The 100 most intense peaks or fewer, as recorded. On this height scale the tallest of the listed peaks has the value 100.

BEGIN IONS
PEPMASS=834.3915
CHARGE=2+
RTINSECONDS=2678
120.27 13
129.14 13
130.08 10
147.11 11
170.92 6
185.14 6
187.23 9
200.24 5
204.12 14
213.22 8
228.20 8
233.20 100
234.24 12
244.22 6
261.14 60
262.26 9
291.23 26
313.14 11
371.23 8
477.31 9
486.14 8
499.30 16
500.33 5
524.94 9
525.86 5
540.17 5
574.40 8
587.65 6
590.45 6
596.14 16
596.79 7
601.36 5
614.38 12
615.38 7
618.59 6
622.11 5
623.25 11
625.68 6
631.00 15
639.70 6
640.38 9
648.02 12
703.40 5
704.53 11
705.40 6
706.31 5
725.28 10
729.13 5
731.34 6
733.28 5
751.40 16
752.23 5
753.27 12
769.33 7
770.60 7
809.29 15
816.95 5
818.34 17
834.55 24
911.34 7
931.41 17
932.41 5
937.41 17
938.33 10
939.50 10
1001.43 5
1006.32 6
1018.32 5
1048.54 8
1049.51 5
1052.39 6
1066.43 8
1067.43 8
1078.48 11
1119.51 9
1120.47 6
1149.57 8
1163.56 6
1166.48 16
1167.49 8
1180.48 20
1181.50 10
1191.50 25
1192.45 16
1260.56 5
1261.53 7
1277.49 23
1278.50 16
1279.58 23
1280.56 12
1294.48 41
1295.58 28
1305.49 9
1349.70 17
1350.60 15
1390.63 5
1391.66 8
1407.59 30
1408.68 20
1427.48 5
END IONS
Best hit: IFINNEWHDSVSGK + a sodium ion in place of a proton (+21.982 Da) (site open) - 0.90
Assignments:
ion	m/z
y1-H2O	129.14
y1	147.11
y2	204.12
a2	233.20
b2	261.14
y3	291.23
y5	477.31
a5	574.40
y6	614.38
y11(2+)	648.02
a6	703.40
y12(2+)	704.53
b6	731.34
y7-H2O	733.28
y7	751.40
y7 iso1	752.23
y8	937.41
y8 iso1	938.33
y9	1066.43
y10	1180.48
y10 iso1	1181.50
b9	1191.50
b9 iso1	1192.45
b10-H2O	1260.56
b10-NH3	1261.53
y11-NH3	1277.49
y11	1294.48
y11 iso1	1295.58
y12-NH3	1390.63
y12	1407.59
y12 iso1	1408.68

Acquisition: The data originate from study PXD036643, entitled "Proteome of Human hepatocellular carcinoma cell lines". Sample organism: Homo sapiens. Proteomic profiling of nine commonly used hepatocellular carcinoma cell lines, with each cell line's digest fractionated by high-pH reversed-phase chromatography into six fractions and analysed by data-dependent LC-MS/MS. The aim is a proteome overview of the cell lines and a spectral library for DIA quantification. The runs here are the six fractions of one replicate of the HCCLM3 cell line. The sample: run type: fraction series; strain: HCCLM3; material: cultured cells; health: hepatocellular carcinoma; medium: DMEM with 10% fetal bovine serum; extract: whole-cell lysate tryptic peptides, high-pH reversed-phase fractionated; fraction: 5. Enzyme used for proteolysis: trypsin. Fragmentation was carried out by HCD, with Q Exactive HF as the instrument. The fragment scans are low resolution (about ±0.5 m/z).